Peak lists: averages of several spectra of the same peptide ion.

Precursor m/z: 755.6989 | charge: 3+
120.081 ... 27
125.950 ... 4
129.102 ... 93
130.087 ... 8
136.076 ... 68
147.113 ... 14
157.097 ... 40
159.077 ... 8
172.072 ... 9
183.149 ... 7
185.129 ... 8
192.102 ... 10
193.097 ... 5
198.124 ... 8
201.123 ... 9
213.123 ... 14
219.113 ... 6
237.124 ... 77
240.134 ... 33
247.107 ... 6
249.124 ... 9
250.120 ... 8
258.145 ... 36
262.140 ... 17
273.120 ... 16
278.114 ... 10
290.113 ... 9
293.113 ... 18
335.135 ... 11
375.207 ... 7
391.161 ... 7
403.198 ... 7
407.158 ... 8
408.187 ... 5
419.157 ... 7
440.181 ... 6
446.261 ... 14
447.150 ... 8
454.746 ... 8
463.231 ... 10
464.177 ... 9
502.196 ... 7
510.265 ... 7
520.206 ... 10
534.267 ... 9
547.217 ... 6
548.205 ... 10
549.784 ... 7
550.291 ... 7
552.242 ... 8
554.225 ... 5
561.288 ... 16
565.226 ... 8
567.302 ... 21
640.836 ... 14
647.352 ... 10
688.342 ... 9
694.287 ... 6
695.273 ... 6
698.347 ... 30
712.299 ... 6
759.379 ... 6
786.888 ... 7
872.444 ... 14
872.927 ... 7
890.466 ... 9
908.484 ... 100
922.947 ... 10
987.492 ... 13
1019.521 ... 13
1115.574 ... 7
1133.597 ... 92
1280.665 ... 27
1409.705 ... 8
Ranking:
#1 GVTYTGNYEFPQPLHDALDK (0.99)
PTMs: none
Chemical formula: C103H149N25O33
Calculated mass: 2264.0750 Da
Bonds covered: 13 of 19
Order not fixed by the main ion series: G1-V2, T5-N7, P11-Q12, P13-L14, A17-L18
What each peak is: 147.113 y1, 262.140 y2, 446.261 y4, 561.288 y5, 698.347 y6, 908.484 y8, 454.746 y8++, 1133.597 y10, 567.302 y10++, 1280.665 y11, 640.836 y11++, 1409.705 y12, 786.888 y13++, 922.947 y16++, 157.097 b2, 258.145 b3, 130.087 y1-NH3, 890.466 y8-H2O, 1019.521 y9-NH3, 510.265 y9-NH3++, 240.134 b3-H2O, 403.198 b4-H2O, 129.102 a2, 159.077 internal TG, 172.072 internal GN, 185.129 internal AL, 201.123 internal VT, 250.120 internal NY-CO, 273.120 internal TGN, 278.114 internal NY, 293.113 internal YE, 335.135 internal GNY, 407.158 internal NYE, 440.181 internal YEF, 463.231 internal PLHD, 464.177 internal GNYE, 534.267 internal PLHDA, 554.225 internal NYEF, 647.352 internal PLHDAL, 688.342 internal PQPLHD, 120.081 immonium F, 136.076 immonium Y

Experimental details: The sample originates from Escherichia coli. Fragmentation was carried out by HCD.